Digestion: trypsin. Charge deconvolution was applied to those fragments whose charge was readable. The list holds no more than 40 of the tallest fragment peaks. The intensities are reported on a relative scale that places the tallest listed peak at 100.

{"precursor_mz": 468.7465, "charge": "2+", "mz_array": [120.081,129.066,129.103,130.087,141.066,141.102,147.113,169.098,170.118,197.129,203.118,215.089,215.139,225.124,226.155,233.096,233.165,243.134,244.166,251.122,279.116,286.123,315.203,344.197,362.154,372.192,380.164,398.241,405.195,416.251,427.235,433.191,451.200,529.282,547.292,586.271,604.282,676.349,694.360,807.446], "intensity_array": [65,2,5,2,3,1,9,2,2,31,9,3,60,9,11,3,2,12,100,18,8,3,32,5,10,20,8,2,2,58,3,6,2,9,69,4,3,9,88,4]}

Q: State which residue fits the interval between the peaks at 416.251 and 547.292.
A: The difference is 131.041, which corresponds to methionine (M), residue mass 131.040.

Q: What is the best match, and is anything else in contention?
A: ELFMTAPK
Assignment confidence: 99%

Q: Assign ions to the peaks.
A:
y(1)	147.113
y(2)	244.166
y(3)	315.203
y(4)	416.251
y(5)	547.292
y(6)	694.360
y(7)	807.446
b(2)	243.134
y(1)-H2O	129.103
y(1)-NH3	130.087
y(2)-H2O	226.155
y(4)-H2O	398.241
y(5)-H2O	529.282
y(6)-H2O	676.349
b(2)-H2O	225.124
b(3)-H2O	372.192
b(5)-H2O	604.282
a(2)	215.139
int. AP-CO	141.102
int. AP	169.098
int. MT	233.096
int. FM-CO	251.122
int. FM	279.116
int. FMT-H2O	362.154
int. FMT	380.164
int. FMTA	451.200
immonium F	120.081